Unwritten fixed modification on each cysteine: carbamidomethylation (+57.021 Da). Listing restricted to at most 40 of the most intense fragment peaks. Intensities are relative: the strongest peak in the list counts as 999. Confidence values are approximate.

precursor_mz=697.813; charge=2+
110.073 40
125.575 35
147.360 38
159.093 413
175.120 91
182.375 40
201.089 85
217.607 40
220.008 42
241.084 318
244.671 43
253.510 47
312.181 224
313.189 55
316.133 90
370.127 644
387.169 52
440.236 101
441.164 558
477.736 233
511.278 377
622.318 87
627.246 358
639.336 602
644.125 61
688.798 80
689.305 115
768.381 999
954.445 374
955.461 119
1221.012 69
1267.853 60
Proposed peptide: (-17.03)-QEEAWEQAQHR
Posterior probability: 99%
PTMs: cyclisation to pyroglutamate on the N-terminus
Chemical formula: C59H83N19O21
Calculated monoisotopic mass: 1393.6011 Da
Share of listed intensity explained: 82%
Backbone bonds with an ion: 9 of 10
Organism: Homo sapiens
Neutral mass: 1393.611 Da
Stretches of unproven order: Q1-E2
Annotated peaks: imm(H) (110.073); imm(W) (159.093); y1 (175.120); int(EA) (201.089); b2 (241.084); y2 (312.181); int(WE) (316.133); b3 (370.127); int(EAW) (387.169); y3 (440.236); b4 (441.164); y7^2 (477.736); y4 (511.278); b5 (627.246); y5 (639.336); parent-NH3^2 (689.305); y6 (768.381)

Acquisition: Derived from Homo sapiens. Digested with trypsin. Precursor fragmentation: HCD.